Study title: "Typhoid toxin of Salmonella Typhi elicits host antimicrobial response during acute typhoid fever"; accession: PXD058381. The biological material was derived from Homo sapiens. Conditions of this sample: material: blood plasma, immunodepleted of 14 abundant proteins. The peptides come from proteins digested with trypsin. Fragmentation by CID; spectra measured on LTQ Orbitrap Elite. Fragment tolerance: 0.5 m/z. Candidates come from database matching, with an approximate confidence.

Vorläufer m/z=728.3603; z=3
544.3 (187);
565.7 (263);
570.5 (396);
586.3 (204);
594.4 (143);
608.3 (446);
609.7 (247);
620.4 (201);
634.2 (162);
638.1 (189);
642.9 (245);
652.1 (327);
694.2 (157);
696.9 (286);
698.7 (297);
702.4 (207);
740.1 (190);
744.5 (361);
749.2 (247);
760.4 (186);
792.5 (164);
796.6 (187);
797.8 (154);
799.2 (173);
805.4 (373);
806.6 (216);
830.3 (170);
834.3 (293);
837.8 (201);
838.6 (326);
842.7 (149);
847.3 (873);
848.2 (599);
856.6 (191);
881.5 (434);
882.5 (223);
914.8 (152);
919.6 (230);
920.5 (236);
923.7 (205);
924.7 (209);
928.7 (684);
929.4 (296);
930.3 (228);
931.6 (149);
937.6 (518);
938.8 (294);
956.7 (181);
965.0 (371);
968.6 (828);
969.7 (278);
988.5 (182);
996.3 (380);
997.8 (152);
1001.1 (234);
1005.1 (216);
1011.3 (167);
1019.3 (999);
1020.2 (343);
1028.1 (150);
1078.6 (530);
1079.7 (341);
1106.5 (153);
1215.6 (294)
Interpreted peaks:
- 744.5: y6
- 881.5: y7 +H
- 968.6: y8 +S
- 570.5: b5
- 1078.6: b9
- 608.3: b10++ +H
- 652.1: b11++ +S
- 749.2: b13++ +HG
- 805.4: b14++ +I
- 937.6: b16++ +TY
- 1019.3: b17++ +Y
- 740.1: b13-H2O++
- 796.6: b14-H2O++
- 882.5: y7 isotope
- 969.7: y8 isotope
- 1079.7: b9 isotope
Suggested sequence: (+27.99)-NLASRPYTFHSHGITYYK
Probability: 85%
Calculated mass: 2182.0596 Da; Matched intensity: 36%; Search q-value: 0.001; Protein match: Ceruloplasmin (CP, P00450); Location: 111-128; Species: Homo sapiens; Observed mass: 2182.059 Da